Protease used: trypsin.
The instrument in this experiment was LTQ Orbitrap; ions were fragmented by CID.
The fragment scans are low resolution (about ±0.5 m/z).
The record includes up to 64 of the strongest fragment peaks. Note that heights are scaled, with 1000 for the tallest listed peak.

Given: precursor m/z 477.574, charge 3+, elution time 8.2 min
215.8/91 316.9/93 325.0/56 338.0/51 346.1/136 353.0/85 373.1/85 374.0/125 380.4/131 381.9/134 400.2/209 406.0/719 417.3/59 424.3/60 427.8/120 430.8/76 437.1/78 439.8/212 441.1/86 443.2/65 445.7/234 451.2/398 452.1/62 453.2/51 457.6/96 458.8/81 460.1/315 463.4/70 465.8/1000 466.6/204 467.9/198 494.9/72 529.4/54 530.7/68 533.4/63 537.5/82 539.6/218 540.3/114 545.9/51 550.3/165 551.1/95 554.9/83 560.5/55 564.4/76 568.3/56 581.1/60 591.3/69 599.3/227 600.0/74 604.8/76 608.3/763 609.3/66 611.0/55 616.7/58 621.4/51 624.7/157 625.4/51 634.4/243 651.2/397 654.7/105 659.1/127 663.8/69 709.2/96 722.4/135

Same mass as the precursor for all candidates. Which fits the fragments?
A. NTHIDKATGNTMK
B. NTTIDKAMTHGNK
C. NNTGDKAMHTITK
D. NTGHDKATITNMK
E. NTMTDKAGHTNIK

Final answer: A, NTHIDKATGNTMK.

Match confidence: 0.99
Marked peaks:
608.3,y11^2
406.0,y11^3
651.2,y6
439.8,y12^3
550.3,y5
722.4,y7
659.1,y12^2
540.3,y10^2
709.2,b6
441.1,b8^2
581.1,b5